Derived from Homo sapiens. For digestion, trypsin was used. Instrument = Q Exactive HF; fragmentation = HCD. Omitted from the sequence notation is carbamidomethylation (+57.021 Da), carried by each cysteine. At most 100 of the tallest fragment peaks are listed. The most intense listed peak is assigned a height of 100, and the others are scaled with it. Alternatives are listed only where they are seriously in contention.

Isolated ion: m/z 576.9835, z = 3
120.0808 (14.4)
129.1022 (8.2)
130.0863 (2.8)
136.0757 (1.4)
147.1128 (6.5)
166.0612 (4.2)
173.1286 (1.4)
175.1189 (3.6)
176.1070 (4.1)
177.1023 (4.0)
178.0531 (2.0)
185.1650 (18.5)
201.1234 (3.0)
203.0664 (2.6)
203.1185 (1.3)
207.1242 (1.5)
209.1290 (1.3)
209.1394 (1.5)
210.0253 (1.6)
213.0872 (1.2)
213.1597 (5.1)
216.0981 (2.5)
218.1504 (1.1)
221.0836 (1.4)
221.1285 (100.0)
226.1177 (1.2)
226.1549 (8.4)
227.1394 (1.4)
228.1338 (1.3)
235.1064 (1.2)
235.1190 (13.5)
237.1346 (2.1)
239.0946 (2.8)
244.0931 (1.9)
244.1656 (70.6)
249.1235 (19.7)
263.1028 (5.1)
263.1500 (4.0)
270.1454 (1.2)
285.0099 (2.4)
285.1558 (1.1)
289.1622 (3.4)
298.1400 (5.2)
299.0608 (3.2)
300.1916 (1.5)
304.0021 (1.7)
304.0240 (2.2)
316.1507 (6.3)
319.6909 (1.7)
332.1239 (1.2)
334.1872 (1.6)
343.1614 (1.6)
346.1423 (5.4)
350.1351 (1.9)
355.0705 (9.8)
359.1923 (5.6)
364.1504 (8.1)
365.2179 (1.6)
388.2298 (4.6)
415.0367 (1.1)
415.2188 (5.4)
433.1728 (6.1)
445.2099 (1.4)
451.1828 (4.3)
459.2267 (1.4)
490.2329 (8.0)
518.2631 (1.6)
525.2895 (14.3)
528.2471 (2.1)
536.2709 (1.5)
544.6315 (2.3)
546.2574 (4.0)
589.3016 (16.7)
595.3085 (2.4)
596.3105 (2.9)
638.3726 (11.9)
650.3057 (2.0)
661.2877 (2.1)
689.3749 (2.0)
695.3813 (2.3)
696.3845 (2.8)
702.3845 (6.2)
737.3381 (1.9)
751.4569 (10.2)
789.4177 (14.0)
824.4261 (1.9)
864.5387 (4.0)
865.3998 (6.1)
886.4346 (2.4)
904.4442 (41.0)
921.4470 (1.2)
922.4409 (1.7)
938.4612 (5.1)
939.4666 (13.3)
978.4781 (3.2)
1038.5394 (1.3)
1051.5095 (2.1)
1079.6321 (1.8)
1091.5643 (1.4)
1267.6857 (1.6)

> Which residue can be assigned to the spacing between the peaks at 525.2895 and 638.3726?
The separation is 113.0831, consistent with leucine or isoleucine (L/I) at residue mass 113.0841.

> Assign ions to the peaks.
y1 175.1189 | y2 289.1622 | y3 388.2298 | y4 525.2895 | y4++ 263.1500 | y5 638.3726 | y5++ 319.6909 | y6 751.4569 | y7 864.5387 | y9 1079.6321 | y11 1267.6857 | y14+++ 544.6315 | b2 235.1190 | b3 334.1872 | b6 650.3057 | b7 737.3381 | b8 865.3998 | b9 978.4781 | b10 1091.5643 | y12-H2O++ 689.3749 | a2 207.1242

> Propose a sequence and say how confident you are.
PHVQGMSQILIHVNR (firm)